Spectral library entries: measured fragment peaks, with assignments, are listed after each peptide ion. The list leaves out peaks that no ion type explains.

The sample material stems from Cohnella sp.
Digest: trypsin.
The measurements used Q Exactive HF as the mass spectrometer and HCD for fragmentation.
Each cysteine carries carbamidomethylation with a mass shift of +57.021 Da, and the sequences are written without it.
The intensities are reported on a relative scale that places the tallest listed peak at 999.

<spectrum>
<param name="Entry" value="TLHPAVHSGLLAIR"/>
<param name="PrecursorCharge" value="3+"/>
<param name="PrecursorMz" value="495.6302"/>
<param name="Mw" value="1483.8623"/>
<mz_values>110.072 175.120 187.145 197.129 215.140 352.199 405.226 424.252 433.764 520.286 558.345 567.344 626.871 635.873 636.371 642.430 729.466 866.521</mz_values>
<intensity_values>999 305 462 107 85 318 104 202 204 210 151 568 165 91 98 214 328 150</intensity_values>
<label>"imm(H)" "y1" "a2" "b2-H2O" "b2" "b3" "internal HPAV" "y12+++" "y8++" "b5" "y11-H2O++" "y11++" "y12-H2O++" "y12++" "y12++ isotope" "y6" "y7" "y8"</label>
</spectrum>
ID confidence: high, 99%